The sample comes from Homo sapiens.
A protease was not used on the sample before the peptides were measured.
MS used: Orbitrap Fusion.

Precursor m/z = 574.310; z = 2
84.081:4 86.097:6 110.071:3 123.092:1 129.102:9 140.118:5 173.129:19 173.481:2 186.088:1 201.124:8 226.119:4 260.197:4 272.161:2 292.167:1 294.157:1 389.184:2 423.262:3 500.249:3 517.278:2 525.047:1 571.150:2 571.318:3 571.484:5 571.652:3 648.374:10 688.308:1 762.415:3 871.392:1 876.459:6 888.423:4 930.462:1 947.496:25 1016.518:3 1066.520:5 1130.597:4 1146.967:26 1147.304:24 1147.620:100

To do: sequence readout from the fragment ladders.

The neutral mass calculated from the precursor m/z 574.310 and charge 2+ is 1146.605 Da.

y ladder as read from the C-terminus, with water plus a proton (19.018) as the base:
y2 260.197: +241.179 = possibly K + L/I
y3 423.262: +163.065 = Y
y5 648.374: +225.112 = possibly P + Q
y6 762.415: +114.041 = N
y7 876.459: +114.044 = N
y8 947.496: +71.037 = A
Between the last y ion and the whole peptide (MH+): 200.12 = possibly L/I + S, or T + V

b ladder as read from the N-terminus, with a proton (1.007) as the base:
b2 201.124: +200.117 = possibly L/I + S, or T + V
b3 272.161: +71.037 = A
b5 500.249: +228.088 = possibly M + P, or N + N
b 888.423: +388.174 = a stretch that the mass alone does not identify
b 1016.518: +128.095 = K
The whole peptide (MH+ - H2O) lies 113.08 above the last b ion, matching L/I

Sequence with mass gaps: [200.117]ANN[225.112]YKL. Any L could be I.

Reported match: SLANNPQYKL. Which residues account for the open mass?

SL accounts for the 200.117 gap (calc. 200.116).
PQ accounts for the 225.112 gap (calc. 225.111).
Its calculated mass is 1146.603 Da, and the precursor gives 1146.605.

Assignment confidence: 99%
Matched peaks:
84.081 immonium K-NH3
86.097 immonium L/I
173.129 a2
201.124 b2
260.197 y2
272.161 b3
389.184 int. PQY
423.262 y3
500.249 b5
517.278 int. PQYK
648.374 y5
762.415 y6
871.392 b8-NH3
876.459 y7
888.423 b8
930.462 y8-NH3
947.496 y8
1016.518 b9
1147.620 p